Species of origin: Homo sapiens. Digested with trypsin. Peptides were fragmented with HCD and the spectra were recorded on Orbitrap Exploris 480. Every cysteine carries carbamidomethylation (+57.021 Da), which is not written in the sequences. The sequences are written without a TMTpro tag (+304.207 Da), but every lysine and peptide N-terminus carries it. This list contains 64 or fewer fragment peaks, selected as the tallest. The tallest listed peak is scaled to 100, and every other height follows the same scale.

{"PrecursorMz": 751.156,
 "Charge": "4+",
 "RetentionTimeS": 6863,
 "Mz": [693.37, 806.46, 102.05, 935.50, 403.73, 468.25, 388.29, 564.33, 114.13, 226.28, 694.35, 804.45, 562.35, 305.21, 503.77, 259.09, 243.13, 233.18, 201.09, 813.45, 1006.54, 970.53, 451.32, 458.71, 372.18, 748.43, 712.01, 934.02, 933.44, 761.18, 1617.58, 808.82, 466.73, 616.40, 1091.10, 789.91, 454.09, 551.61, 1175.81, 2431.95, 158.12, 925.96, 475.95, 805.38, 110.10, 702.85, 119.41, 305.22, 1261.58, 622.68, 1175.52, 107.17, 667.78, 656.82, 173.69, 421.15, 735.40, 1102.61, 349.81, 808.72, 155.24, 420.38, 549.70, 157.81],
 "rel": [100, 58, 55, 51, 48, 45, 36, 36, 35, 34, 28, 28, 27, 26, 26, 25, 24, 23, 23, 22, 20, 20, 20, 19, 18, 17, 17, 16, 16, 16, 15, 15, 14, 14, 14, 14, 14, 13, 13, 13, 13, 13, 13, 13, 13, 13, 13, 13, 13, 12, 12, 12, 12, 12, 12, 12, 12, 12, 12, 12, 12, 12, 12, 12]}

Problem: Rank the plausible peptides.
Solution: STAELEAEELEKLQQY(ph)K
Conf.: almost certain, 99%
Also possible: -

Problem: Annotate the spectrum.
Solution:
693.37 b4
806.46 b5
102.05 immonium E
935.50 b6
564.33 b3
694.35 y2
305.21 tag ion
1006.54 b7
451.32 y1
372.18 internal-ELE
748.43 y6++
934.02 y9++
933.44 y4-NH3
805.38 y3-NH3

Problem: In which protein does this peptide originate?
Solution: Targeting protein for Xklp2 (TPX2, Q9ULW0), residues 385 to 401.

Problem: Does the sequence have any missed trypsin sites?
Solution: 1, on the C-terminal side of K12.

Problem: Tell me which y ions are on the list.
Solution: y1, y2, y6 and y9.

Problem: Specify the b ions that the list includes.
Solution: b3, b4, b5, b6 and b7.